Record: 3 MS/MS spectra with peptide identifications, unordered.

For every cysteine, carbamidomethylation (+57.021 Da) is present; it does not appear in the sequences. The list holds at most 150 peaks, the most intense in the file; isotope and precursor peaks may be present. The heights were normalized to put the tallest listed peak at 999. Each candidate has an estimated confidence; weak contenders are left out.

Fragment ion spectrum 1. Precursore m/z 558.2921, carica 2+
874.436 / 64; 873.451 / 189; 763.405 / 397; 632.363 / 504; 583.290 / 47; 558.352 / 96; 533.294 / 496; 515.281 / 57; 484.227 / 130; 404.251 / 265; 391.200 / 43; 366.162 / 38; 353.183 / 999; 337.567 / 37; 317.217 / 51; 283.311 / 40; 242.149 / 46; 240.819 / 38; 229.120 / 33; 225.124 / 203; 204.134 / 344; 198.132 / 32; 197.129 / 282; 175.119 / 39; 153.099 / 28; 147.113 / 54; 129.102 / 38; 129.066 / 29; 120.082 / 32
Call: (-17.03)-QIQMVESIGK (near certain, 99%)
Monoisotopic mass: 1114.5692 Da
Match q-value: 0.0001
Precursor neutral mass: 1114.570 Da
Residues whose order the peaks leave open: Q1-I2
Peak assignments:
ion	m/z
y1	147.113
y2	204.134
y3	317.217
y4	404.251
y5	533.294
y6	632.363
y7	763.405
b2	225.124
b3	353.183
b4	484.227
b5	583.290
y1-H2O	129.102
y5-H2O	515.281
y8-H2O	873.451
y8-NH3	874.436
a2	197.129
int. VE	229.120
int. IQ	242.149
a2 isotope	198.132

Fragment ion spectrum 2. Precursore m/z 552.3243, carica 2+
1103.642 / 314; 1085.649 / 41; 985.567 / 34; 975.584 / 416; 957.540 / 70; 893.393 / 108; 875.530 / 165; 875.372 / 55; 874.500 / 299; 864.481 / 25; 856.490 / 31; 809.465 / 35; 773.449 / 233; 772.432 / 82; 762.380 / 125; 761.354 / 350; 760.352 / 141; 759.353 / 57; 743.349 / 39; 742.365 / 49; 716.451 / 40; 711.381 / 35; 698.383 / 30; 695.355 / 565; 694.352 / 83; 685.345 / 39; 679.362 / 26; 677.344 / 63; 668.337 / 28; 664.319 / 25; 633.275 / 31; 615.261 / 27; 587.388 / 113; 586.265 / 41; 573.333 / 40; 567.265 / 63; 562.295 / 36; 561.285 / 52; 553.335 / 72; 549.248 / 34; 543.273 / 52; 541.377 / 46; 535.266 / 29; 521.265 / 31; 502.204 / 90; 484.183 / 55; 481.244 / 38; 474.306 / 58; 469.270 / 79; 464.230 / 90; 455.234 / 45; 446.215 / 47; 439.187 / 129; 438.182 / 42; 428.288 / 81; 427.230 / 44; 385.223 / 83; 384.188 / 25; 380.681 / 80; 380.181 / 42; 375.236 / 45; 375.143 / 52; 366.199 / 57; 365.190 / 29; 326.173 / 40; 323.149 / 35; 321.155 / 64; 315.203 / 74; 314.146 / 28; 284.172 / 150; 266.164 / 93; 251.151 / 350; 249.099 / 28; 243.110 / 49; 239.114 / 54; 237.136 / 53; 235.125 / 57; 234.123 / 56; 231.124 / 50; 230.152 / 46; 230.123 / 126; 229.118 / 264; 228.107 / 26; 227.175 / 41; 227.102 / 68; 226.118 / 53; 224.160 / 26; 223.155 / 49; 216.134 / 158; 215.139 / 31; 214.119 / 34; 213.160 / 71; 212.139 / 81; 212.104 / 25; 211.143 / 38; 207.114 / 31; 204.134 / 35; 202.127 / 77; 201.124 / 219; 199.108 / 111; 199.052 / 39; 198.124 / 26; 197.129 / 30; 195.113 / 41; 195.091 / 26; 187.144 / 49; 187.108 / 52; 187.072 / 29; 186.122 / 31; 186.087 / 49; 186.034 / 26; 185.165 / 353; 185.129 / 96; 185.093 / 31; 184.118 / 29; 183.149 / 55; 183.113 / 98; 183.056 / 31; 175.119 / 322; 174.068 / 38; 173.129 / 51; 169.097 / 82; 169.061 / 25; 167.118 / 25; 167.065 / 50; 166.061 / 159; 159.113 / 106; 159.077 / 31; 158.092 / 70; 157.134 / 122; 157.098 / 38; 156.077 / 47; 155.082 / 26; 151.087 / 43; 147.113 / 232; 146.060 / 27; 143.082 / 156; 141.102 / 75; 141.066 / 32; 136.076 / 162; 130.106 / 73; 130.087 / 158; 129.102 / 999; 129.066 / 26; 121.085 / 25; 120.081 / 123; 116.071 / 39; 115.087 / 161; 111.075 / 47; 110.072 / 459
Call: KTTGEIVSIR (very likely, 90%)
Monoisotopic mass: 1102.6346 Da
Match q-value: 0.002
Protein's organism: Spodoptera frugiperda
Precursor neutral mass: 1102.634 Da
Residues whose order the peaks leave open: K1-T2, G4-E5, S8-I9
Peak assignments:
ion	m/z
y1	175.119
y3	375.236
y4	474.306
y5	587.388
y7	773.449
y8	874.500
b2	230.152
y1-NH3	158.092
y8-H2O	856.490
y9-H2O	957.540
b2-H2O	212.139
prec	1103.642

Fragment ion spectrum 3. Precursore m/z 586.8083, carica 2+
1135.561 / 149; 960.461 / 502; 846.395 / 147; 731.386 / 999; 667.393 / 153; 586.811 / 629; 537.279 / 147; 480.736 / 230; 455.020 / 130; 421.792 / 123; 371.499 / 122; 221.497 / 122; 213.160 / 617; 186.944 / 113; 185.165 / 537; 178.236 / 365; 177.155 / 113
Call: VLNDPSRPM(+15.99)K (very likely, 90%)
Monoisotopic mass: 1171.6019 Da
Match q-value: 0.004
Precursor neutral mass: 1171.602 Da
Residues whose order the peaks leave open: N3-D4, P5-K10
Peak assignments:
ion	m/z
y6	731.386
y8	960.461
y8^2	480.736
y9^2	537.279
b2	213.160
y6-CH4SO	667.393
a2	185.165
prec^2	586.811

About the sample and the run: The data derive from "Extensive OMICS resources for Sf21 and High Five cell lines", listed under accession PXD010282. The study covers Spodoptera frugiperda and Trichoplusia ni. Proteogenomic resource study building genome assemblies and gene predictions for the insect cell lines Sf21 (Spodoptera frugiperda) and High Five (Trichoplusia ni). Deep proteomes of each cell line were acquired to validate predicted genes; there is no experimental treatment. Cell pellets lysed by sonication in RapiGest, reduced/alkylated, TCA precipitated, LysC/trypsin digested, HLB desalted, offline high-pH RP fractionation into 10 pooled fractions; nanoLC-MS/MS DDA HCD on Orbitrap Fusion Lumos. Digestion: trypsin. Fragment peaks have been charge-reduced to 1+ wherever their charge could be determined.